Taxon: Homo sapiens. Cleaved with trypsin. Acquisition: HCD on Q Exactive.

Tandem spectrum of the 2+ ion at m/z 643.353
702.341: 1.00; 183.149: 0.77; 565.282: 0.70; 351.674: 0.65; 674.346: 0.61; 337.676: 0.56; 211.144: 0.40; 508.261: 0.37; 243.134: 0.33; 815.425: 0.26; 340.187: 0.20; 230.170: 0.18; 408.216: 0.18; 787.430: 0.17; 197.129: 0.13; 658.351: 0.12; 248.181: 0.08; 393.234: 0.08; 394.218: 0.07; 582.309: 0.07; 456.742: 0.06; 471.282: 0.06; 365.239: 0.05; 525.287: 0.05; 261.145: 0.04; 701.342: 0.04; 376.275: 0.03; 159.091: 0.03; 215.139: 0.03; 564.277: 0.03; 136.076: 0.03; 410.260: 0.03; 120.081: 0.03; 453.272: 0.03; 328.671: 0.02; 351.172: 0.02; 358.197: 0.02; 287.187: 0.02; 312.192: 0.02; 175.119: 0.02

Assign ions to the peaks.
m/z 261.145: y2 +EI
m/z 471.282: y4 +PI
m/z 393.234: b1 +(+229.16)-Y
m/z 508.261: b2 +D
m/z 565.282: b3 +G
m/z 702.341: b4 +H
m/z 351.674: b4++
m/z 815.425: b5 +L
m/z 408.216: b5++
m/z 456.742: b6++ +P
m/z 243.134: y2-H2O
m/z 453.272: y4-H2O
m/z 365.239: a1
m/z 674.346: a4
m/z 787.430: a5
m/z 183.149: internal-LP-CO
m/z 211.144: internal-LP
m/z 340.187: internal-PIE
m/z 136.076: immonium Y
m/z 230.170: intact tag

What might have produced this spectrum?
(+229.16)-YDGHLPIEI, probability 99%

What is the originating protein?
Nicotinamide phosphoribosyltransferase (NAMPT, P43490), residues 108 to 116.

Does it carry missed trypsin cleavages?
No, none.

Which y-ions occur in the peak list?
y2 and y4.